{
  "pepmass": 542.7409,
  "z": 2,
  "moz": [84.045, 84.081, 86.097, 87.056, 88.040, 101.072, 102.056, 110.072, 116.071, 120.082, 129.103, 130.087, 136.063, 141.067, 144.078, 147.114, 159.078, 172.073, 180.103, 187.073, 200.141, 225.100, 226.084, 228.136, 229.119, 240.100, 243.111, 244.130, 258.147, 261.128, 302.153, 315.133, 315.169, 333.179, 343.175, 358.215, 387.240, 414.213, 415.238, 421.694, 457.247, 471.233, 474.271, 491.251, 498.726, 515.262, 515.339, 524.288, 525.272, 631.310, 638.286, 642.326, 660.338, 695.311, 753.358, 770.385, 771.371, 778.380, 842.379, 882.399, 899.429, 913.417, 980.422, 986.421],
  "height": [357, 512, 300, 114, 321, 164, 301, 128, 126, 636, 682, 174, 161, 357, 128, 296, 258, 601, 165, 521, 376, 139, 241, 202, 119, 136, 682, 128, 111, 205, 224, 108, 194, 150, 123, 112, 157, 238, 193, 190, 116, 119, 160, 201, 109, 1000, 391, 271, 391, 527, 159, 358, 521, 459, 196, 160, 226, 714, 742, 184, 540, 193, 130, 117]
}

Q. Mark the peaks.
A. 147.114 = y1 +K, 333.179 = y3 +GE, 491.251 = y5 +SA, 638.286 = y6 +M(+15.99), 695.311 = y7 +G, 842.379 = y8 +F, 421.694 = y8++, 913.417 = y9 +A, 172.073 = b2 +NG, 243.111 = b3 +A, 129.103 = y1-H2O, 130.087 = y1-NH3, 258.147 = y2-H2O, 315.169 = y3-H2O, 631.310 = y7-CH4SO, 778.380 = y8-CH4SO, 225.100 = b3-H2O, 226.084 = b3-NH3, 87.056 = a1, 144.078 = a2, 84.045 = immonium E-H2O, 84.081 = immonium K-NH3, 102.056 = immonium E, 120.082 = immonium F

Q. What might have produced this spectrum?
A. NGAFGM(+15.99)SAGEK - 99%

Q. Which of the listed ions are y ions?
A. y1, y3, y5, y6, y7, y8 and y9.

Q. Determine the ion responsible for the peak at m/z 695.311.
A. m/z 695.311, ion y7, the last 7 residues (GMSAGEK), charge 1+.

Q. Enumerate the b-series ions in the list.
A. b2 and b3.